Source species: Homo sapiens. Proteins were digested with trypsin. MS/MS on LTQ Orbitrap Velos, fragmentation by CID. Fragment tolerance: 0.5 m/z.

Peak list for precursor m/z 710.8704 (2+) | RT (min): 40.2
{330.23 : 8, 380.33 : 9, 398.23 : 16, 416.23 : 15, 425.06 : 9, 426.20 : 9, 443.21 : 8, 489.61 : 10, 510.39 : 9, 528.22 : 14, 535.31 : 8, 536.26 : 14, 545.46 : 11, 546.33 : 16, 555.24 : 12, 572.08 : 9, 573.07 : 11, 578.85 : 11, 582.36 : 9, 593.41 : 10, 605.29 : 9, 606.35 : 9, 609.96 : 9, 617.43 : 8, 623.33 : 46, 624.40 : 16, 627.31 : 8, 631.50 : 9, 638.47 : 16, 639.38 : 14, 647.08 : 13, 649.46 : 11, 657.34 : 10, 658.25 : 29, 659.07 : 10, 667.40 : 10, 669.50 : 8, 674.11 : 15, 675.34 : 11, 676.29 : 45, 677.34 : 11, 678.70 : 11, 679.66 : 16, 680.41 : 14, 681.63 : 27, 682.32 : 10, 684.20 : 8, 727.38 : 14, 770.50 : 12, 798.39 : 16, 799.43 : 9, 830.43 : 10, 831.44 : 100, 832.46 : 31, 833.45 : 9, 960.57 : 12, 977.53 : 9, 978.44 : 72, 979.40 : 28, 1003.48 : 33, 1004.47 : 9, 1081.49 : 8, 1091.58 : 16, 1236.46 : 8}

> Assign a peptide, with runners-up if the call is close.
SGNALFHASTLHR[Label:13C(6)15N(4)] (99%)

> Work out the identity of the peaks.
330.23 (b4), 416.23 (y7++), 443.21 (b5), 536.26 (y4), 546.33 (y9++), 605.29 (y5-H2O), 623.33 (y5), 624.40 (y5 isotope), 667.40 (y12++), 727.38 (b7), 798.39 (b8), 799.43 (b8 isotope), 831.44 (y7), 832.46 (y7 isotope), 978.44 (y8), 979.40 (y8 isotope), 1081.49 (b11-H2O), 1091.58 (y9)

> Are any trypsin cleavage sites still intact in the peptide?
No.

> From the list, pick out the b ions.
b4, b5, b7 and b8.

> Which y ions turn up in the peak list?
y4, y5, y7, y8, y9 and y12.

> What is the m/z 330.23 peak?
You are looking at b4 at m/z 330.23, which corresponds to the first 4 residues (SGNA), charge 1+.